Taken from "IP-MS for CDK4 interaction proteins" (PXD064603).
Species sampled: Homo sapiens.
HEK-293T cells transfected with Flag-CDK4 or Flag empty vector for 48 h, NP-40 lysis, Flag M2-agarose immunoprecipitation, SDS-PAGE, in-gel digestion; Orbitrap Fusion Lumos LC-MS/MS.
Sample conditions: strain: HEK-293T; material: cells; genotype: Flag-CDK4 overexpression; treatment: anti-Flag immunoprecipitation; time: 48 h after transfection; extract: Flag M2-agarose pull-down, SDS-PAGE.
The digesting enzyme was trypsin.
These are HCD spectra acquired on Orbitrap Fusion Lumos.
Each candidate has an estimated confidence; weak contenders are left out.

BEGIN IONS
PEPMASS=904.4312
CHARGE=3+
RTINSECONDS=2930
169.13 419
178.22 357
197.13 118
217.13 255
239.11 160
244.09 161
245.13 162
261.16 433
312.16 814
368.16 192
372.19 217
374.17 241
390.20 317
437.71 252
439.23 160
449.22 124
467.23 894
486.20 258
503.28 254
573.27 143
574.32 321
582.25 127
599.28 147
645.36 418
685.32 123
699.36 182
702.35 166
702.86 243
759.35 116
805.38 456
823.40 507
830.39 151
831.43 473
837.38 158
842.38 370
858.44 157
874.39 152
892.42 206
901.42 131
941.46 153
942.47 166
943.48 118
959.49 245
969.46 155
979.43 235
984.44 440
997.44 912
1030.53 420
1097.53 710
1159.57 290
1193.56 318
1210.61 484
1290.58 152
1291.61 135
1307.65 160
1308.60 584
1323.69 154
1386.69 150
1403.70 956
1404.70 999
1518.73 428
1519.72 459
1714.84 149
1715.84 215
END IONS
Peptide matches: not identified